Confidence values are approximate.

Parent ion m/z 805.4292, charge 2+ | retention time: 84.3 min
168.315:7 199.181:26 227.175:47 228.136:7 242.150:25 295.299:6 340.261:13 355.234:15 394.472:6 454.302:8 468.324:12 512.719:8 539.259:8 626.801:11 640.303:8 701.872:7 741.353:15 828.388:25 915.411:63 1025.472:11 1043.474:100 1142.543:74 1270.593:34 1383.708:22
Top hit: ILLQVQSSTTSYNR
Estimated probability: 99%
Monoisotopic mass: 1608.8471 Da | Precursor mass error: -2.0 ppm | Bonds covered: 9 of 13 | Source protein: Uncharacterized mitochondrial carrier YPR011C (YPR011C, Q12251) | Position in protein: 48-61 | Species: Saccharomyces cerevisiae | Order taken from the database: S11-R14
Fragment annotation:
168.315 7 unassigned
199.181 26 a2
227.175 47 b2
228.136 7 int. QV
242.150 25 int. LQ
295.299 6 unassigned
340.261 13 b3
355.234 15 int. LLQ
394.472 6 unassigned
454.302 8 int. LLQV
468.324 12 b4
512.719 8 unassigned
539.259 8 y4
626.801 11 y11-H2O++
640.303 8 y5
701.872 7 unassigned
741.353 15 y6
828.388 25 y7
915.411 63 y8
1025.472 11 y9-H2O
1043.474 100 y9
1142.543 74 y10
1270.593 34 y11
1383.708 22 y12

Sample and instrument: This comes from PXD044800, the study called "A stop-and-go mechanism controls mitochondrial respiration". Biological source: Saccharomyces cerevisiae. Conditions of this sample: material: mitochondria. The digestion used trypsin. Which instrument? Orbitrap Exploris 480.